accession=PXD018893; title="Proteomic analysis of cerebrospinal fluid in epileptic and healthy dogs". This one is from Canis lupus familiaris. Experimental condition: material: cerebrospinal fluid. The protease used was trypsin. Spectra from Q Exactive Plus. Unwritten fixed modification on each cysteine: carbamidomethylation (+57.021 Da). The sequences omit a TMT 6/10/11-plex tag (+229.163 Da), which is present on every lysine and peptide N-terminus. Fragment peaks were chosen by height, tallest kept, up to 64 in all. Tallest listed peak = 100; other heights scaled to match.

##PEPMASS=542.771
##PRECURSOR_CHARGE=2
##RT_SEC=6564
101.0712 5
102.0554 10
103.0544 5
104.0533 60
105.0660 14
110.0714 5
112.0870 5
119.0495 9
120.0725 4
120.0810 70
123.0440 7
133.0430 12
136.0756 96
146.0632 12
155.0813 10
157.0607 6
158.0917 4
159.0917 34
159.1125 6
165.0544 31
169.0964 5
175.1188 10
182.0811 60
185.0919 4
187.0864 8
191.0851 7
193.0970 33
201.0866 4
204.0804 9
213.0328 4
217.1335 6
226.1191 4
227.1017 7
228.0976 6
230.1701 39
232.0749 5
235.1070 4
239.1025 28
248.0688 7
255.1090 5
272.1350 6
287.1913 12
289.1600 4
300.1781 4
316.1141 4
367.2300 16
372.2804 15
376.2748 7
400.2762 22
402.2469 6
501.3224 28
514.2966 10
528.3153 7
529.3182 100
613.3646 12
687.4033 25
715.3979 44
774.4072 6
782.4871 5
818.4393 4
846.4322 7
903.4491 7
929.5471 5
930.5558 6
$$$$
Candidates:
#1 GLEWMGY [0.98]
Modified residues: only the fixed ones; Chemical formula: C48[13C]4H74N9[15N]O13S; Monoisotopic mass: 1083.5262 Da; Explained intensity: 57%; Cleavages seen: 6 of 6; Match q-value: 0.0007; Measured neutral mass: 1083.527 Da; Cleavage: one end was not made by the enzyme; Residues whose order the peaks leave open: none
Explained peaks:
ion	m/z
imm E	102.0554
imm M	104.0533
imm Y	136.0756
imm W	159.0917
y1	182.0811
tag ion	230.1701
y2	239.1025
b1	287.1913
a2	372.2804
b2	400.2762
a3	501.3224
b3	529.3182
a4	687.4033
b4	715.3979
a5	818.4393
b5	846.4322